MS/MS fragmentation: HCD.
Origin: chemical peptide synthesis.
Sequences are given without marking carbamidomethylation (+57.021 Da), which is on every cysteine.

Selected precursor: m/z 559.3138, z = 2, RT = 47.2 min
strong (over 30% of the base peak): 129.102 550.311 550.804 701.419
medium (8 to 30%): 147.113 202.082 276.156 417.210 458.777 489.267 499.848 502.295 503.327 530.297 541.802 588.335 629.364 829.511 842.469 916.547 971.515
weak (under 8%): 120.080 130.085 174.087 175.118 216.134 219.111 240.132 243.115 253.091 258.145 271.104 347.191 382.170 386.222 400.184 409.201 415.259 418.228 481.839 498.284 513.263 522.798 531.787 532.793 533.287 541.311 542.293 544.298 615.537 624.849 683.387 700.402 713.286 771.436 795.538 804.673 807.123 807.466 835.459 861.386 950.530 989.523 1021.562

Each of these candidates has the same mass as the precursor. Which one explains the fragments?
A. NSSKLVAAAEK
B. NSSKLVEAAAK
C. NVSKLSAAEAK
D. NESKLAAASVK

Option: A; peptide: NSSKLVAAAEK.

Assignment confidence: confident
Ions assigned:
  147.113 y1
  276.156 y2
  347.191 y3
  418.228 y4
  489.267 y5
  588.335 y6
  701.419 y7
  829.511 y8
  415.259 y8 2+
  916.547 y9
  458.777 y9 2+
  502.295 y10 2+
  202.082 b2
  417.210 b4
  530.297 b5
  629.364 b6
  700.402 b7
  771.436 b8
  386.222 b8 2+
  842.469 b9
  971.515 b10
  129.102 y1-H2O
  130.085 y1-NH3
  258.145 y2-H2O
  271.104 b3-H2O
  400.184 b4-NH3
  513.263 b5-NH3
  174.087 a2
  550.311 prec-H2O 2+
  550.804 prec-NH3 2+
  216.134 internal-SK